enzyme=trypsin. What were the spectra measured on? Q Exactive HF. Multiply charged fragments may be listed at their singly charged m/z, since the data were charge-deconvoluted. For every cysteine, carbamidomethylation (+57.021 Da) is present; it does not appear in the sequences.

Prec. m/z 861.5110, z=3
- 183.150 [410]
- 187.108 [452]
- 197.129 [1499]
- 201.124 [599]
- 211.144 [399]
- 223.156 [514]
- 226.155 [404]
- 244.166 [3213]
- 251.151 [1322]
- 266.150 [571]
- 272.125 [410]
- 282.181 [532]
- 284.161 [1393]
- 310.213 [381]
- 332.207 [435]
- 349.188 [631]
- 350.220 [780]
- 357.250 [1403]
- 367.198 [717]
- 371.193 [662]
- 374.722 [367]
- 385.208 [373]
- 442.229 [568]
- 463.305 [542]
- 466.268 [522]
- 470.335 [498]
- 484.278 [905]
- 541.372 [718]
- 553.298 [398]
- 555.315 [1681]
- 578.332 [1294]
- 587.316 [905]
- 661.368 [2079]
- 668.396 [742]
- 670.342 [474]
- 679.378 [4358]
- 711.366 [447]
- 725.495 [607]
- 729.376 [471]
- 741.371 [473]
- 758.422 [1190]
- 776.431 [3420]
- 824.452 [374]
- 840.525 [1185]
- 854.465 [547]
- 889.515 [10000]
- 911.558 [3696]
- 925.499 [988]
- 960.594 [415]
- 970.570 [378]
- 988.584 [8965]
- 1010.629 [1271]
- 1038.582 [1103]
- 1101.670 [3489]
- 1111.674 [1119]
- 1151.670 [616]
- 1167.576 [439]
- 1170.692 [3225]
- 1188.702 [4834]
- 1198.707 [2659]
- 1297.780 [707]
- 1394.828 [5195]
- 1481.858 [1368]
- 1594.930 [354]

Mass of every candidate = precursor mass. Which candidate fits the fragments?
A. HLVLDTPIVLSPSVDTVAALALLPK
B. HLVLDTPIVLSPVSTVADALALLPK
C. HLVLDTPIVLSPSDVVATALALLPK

Answer: B
The counts of b and y ions that match are 20 for A, 23 for B and 19 for C.

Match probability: 99%
Fragment annotation: 183.150 -> int(PI-CO), 187.108 -> int(VS), 197.129 -> int(PV), 201.124 -> int(LS), 211.144 -> int(PI), 223.156 -> a2+, 226.155 -> y2-H2O+, 244.166 -> y2+, 251.151 -> b2+, 266.150 -> int(SPV-H2O), 284.161 -> int(SPV), 310.213 -> int(PIV), 332.207 -> b3-H2O+, 350.220 -> b3+, 357.250 -> y3+, 371.193 -> int(SPVS), 385.208 -> int(PVST), 463.305 -> b4+, 470.335 -> y4+, 484.278 -> int(PVSTV), 541.372 -> y5+, 555.315 -> int(PVSTVA), 578.332 -> b5+, 661.368 -> b6-H2O+, 679.378 -> b6+, 725.495 -> y7+, 758.422 -> b7-H2O+, 776.431 -> b7+, 840.525 -> y8+, 889.515 -> b8+, 911.558 -> y9+, 960.594 -> a9+, 970.570 -> b9-H2O+, 988.584 -> b9+, 1010.629 -> y10+, 1101.670 -> b10+, 1111.674 -> y11+, 1170.692 -> b11-H2O+, 1188.702 -> b11+, 1198.707 -> y12+, 1297.780 -> y13+, 1394.828 -> y14+, 1481.858 -> y15+